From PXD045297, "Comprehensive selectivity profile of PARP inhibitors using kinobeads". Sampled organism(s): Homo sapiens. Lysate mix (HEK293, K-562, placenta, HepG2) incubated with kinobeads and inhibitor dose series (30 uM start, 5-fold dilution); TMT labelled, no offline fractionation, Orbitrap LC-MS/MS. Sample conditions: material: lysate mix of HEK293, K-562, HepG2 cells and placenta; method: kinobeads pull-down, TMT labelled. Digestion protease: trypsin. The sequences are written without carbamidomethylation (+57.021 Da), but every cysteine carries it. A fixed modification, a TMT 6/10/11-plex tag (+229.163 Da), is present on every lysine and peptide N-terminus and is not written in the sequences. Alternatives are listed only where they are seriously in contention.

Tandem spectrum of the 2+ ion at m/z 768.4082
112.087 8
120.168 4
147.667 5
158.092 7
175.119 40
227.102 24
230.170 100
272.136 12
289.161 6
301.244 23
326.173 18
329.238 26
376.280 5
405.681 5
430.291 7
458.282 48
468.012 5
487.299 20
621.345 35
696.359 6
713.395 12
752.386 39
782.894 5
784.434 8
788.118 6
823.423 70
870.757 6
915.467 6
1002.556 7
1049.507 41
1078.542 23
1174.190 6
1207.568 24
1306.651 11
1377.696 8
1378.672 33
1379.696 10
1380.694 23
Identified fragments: immonium R-NH3 at 112.087, y1-NH3 at 158.092, y1 at 175.119, PE internal at 227.102, tag ion at 230.170, y2-NH3 at 272.136, y2 at 289.161, a1 at 301.244, PEV internal at 326.173, b1 at 329.238, a2 at 430.291, b2 at 458.282, y4 at 487.299, b3 at 621.345, y6 at 713.395, b4 at 752.386, y7 at 784.434, b5 at 823.423, y8 at 915.467, y9 at 1078.542, y10 at 1207.568
Rank 1: VEYMAPEVVNR
Estimated confidence: very high
Monoisotopic mass: 1534.8017 Da; Precursor mass error: +0.1 ppm; Explained intensity: 75%; Bond coverage: 8 of 10; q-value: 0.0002; Neutral mass: 1534.802 Da; Termini: one end was not made by the enzyme; Stretches of unproven order: P6-E7